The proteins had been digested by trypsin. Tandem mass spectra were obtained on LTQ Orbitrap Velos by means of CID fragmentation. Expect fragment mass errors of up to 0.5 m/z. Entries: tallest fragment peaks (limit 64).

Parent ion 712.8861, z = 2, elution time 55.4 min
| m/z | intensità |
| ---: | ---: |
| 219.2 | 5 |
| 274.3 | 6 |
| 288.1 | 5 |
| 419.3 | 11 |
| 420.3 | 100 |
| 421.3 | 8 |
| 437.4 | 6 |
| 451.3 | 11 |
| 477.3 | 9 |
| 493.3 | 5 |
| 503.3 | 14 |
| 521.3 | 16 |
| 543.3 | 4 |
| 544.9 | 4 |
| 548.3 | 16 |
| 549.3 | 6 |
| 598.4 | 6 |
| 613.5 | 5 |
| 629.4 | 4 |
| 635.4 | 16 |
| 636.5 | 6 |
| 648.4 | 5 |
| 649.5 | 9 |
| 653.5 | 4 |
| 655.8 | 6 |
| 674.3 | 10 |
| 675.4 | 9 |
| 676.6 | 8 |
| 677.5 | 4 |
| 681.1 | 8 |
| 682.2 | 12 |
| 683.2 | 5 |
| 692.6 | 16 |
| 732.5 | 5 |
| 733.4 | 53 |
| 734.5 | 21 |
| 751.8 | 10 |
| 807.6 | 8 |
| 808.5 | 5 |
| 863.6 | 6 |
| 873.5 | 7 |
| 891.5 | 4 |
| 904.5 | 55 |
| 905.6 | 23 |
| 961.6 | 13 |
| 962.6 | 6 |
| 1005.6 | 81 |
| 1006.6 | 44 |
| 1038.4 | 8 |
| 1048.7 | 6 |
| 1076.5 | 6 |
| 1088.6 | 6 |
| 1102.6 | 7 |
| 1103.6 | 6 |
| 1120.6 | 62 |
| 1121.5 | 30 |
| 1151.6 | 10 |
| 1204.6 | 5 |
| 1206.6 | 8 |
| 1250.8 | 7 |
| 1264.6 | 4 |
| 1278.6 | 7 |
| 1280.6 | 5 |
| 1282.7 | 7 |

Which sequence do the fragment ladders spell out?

With m/z 712.8861 and charge 2+, the precursor has a neutral mass of 1423.758 Da.

y series (read from the C-terminus; start 19.018, water plus a proton):
y2 274.3: +255.3 = possibly R + V
y 635.4: +361.1 = a gap that this step does not resolve
y 692.6: +57.2 = G
y 807.6: +115.0 = D
y 904.5: +96.9 = P
y 1005.6: +101.1 = T
Between the last y ion and the whole peptide (MH+): 419.2 = D with the terminal +304.21

In the b series, reading runs from the N-terminus and begins at a proton (1.007):
b1 420.3: +419.3 = D with the terminal +304.21
b2 521.3: +101.0 = T
b4 733.4: +212.1 = possibly D + P, or L/I + V
b6 891.5: +158.1 = possibly A + S, or G + T
b7 1038.4: +146.9 = F
b8 1151.6: +113.2 = L/I
b9 1250.8: +99.2 = V
From the end of the b ladder to the whole peptide (MH+, less water): 156.0 = R

Across the two ladders, b 891.5 to the complement of y 635.4: 101.1 = T

The peptide in the match is (itraq8)-DTPDGTFLVR, at 1423.761 Da by calculation. The ladders do not distinguish L from I.

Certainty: secure, 99%
Peak labels: 274.3 y2; 420.3 b1; 421.3 b1 M+1; 493.3 a2; 503.3 b2-H2O; 521.3 b2; 635.4 y5; 636.5 y5 M+1; 692.6 y6; 733.4 b4; 734.5 b4 M+1; 807.6 y7; 808.5 y7 M+1; 873.5 b6-H2O; 891.5 b6; 904.5 y8; 905.6 y8 M+1; 1005.6 y9; 1006.6 y9 M+1; 1038.4 b7; 1151.6 b8; 1250.8 b9